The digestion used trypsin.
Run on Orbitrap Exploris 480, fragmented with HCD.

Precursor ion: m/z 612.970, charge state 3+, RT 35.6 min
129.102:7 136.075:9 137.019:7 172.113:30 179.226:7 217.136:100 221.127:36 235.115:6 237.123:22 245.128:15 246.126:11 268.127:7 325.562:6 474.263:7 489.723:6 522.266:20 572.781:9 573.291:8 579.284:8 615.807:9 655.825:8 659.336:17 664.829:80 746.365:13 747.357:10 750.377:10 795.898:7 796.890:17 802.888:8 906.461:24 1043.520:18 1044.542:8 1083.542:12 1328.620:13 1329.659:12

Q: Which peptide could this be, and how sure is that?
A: MITYPSTHGVFEEGIR, 0.99

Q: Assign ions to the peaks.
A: 136.075 is imm. Y, 217.136 is a2, 245.128 is b2, 474.263 is y4, 522.266 is y9^2+, 572.781 is y10^2+, 579.284 is internal-PSTHGV, 655.825 is y12-18^2+, 664.829 is y12^2+, 746.365 is y13^2+, 750.377 is y6, 796.890 is y14^2+, 906.461 is y8, 1043.520 is y9

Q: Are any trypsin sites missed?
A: None were missed.

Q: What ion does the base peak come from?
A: The ion observed at m/z 217.136 is a2. It represents the first 2 residues (MI), charge 1+, minus CO.

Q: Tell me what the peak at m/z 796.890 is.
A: The peak at m/z 796.890 comes from y14^2+, that is, the last 14 residues (TYPSTHGVFEEGIR), charge 2+.

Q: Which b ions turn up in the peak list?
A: b2.